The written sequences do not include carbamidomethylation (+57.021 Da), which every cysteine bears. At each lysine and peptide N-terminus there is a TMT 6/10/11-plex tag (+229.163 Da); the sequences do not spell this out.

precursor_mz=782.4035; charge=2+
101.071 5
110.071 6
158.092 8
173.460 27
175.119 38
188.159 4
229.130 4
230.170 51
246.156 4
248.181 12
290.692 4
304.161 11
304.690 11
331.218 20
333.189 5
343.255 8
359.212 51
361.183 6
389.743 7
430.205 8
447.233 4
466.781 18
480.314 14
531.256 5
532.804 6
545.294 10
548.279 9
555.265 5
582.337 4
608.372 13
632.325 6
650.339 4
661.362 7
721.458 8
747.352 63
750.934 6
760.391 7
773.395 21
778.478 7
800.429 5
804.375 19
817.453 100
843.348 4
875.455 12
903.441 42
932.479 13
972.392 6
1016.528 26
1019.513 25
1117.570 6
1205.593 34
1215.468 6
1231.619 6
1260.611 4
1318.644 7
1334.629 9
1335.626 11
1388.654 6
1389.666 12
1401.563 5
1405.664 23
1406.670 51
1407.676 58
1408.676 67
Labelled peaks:
175.119  y1
246.156  y2
333.189  y3
447.233  y4
548.279  y5
661.362  y6
817.453  y8
932.479  y9
1019.513  y10
1205.593  y11
359.212  b1
545.294  b2
632.325  b3
747.352  b4
804.375  b5
903.441  b6
1016.528  b7
1117.570  b8
1231.619  b9
1318.644  b10
158.092  y1-NH3
229.130  y2-NH3
430.205  y4-NH3
531.256  y5-NH3
800.429  y8-NH3
331.218  a1
773.395  precursor-H2O++
230.170  intact tag
Best candidate: EWSDGVLTNSAR
How sure: confident, 99%
Modifications: only the fixed ones; Chemical formula: C64[13C]4H107N18[15N]O23; Theoretical neutral mass: 1562.7892 Da; Error: +2.1 ppm; Intensity explained: 56%; Backbone bonds with an ion: 11 of 11; From protein: Cytoplasmic dynein 2 heavy chain 1 (DYNC2H1, Q8NCM8); Observed mass: 1562.792 Da

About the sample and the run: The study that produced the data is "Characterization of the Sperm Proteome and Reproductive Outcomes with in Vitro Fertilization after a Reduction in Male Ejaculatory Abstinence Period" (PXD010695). The material is from Homo sapiens. The protein sample was treated with trypsin for digestion. For these measurements the instrument was Orbitrap Fusion and fragmentation was done by HCD.